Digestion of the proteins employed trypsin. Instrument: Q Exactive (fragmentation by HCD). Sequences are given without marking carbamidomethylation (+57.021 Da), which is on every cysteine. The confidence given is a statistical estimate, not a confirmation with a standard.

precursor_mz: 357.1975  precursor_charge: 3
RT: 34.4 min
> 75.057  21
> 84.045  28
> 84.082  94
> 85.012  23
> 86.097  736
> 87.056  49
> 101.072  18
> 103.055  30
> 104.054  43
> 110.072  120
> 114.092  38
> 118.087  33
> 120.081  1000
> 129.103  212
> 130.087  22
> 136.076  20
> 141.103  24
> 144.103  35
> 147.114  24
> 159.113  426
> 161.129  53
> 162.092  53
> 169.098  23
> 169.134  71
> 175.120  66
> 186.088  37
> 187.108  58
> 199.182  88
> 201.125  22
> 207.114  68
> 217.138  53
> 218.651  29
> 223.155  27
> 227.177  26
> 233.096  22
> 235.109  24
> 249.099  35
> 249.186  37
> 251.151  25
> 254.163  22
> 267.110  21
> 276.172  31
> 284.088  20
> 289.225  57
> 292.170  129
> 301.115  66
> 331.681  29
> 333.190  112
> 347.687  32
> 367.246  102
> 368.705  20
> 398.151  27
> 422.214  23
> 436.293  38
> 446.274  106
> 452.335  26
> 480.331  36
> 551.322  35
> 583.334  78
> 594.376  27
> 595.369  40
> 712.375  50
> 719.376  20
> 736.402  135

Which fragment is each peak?
175.120  y1
333.190  y3
446.274  y4
583.334  y5
292.170  y5^2+
712.375  y6
422.214  y7^2+
227.177  b2
347.687  y6-18^2+
199.182  a2
398.151  internal MEH
84.045  imm(E-18)
86.097  imm(L/I)
104.054  imm(M)
110.072  imm(H)

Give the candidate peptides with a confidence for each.
LLMEHISAR (90%)

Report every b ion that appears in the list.
b2.

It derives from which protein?
Hemerythrin-like domain-containing protein (kuste3742, Q1Q3B6, Kuenenia stuttgartiensis), residues 136 to 144 (other genes whose proteins hold it: 1).

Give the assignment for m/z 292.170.
m/z 292.170 is y5^2+: the last 5 residues (HISAR), charge 2+.